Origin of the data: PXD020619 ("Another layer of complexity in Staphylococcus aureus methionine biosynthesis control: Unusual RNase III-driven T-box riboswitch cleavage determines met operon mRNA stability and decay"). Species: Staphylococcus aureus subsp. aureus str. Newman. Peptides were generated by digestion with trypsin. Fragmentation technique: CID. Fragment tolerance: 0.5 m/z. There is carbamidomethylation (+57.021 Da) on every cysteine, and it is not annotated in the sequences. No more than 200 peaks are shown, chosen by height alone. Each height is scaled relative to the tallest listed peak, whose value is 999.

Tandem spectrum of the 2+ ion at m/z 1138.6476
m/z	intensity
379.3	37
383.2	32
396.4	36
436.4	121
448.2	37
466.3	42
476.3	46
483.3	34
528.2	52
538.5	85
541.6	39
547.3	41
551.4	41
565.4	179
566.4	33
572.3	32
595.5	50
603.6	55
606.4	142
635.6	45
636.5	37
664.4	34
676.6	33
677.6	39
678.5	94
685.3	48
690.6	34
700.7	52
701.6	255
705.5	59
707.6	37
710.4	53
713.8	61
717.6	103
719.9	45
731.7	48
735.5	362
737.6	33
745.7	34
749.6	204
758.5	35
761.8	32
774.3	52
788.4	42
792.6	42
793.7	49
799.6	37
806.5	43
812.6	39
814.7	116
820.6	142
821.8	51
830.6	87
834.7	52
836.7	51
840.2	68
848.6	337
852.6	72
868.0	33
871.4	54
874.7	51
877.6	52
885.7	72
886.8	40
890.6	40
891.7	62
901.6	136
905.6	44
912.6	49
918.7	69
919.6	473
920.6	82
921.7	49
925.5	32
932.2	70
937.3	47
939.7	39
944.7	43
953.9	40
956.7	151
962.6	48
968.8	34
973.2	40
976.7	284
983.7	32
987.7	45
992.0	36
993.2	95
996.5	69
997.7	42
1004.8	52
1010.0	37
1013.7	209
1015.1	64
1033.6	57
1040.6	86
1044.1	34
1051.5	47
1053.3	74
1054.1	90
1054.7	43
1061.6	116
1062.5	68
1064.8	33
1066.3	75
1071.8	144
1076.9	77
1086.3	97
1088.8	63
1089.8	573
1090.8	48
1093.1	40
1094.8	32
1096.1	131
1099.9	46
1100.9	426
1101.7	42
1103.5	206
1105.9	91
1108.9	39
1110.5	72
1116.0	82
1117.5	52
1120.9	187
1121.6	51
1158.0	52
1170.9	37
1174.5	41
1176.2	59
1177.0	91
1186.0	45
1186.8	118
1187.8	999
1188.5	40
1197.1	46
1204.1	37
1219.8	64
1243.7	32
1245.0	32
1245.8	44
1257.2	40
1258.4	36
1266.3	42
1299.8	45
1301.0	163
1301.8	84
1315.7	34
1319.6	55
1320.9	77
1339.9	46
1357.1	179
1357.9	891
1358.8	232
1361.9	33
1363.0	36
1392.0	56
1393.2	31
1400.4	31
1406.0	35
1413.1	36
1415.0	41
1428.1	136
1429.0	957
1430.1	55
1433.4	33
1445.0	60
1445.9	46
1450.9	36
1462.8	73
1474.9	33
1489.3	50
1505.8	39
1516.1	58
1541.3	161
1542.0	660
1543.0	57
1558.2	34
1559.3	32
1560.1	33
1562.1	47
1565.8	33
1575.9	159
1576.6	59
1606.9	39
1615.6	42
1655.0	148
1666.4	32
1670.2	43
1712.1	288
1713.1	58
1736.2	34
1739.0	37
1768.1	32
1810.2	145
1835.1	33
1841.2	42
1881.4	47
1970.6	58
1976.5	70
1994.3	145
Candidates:
1) VAK[Label:13C(6)15N(2)]EEGILAGISSGAAIYAAIQK[Label:13C(6)15N(2)] (confidence 99%)
Formula: C89[13C]12H170N22[15N]4O32
Mass error: +2.1 ppm
Intensity explained: 54%
Bonds covered: 19 of 22
Protein: Cysteine synthase (cysK, P63870)
Peak assignments:
m/z 1187.8: y12
m/z 1429.0: y15
m/z 1357.9: y14
m/z 1542.0: y16
m/z 1089.8: b11
m/z 919.6: b9
m/z 1100.9: y11
m/z 735.5: b7
m/z 848.6: b8
m/z 1712.1: y18
m/z 976.7: b10
m/z 701.6: y6
m/z 1358.8: y14 isotope
m/z 1013.7: y10
m/z 565.4: b5
m/z 1301.0: y13
m/z 1575.9: b17
m/z 956.7: y9
m/z 1655.0: y17
m/z 1994.3: b21
m/z 1810.2: b19
m/z 1071.8: b11-H2O
m/z 820.6: a8
m/z 901.6: b9-H2O
m/z 436.4: b4
m/z 814.7: y7
m/z 717.6: b7-H2O
m/z 1054.1: y21²⁺
m/z 830.6: b8-H2O
m/z 538.5: y5
m/z 1301.8: y13 isotope
m/z 920.6: b9 isotope
m/z 1320.9: b14
m/z 885.7: y8
m/z 891.7: a9
m/z 1713.1: y18 isotope
m/z 1543.0: y16 isotope
m/z 1430.1: y15 isotope
m/z 1090.8: b11 isotope
m/z 1841.2: y19
m/z 547.3: b5-H2O
m/z 886.8: y8 isotope
m/z 939.7: y9-NH3
m/z 707.6: a7
m/z 1739.0: b18
m/z 396.4: y3
m/z 566.4: b5 isotope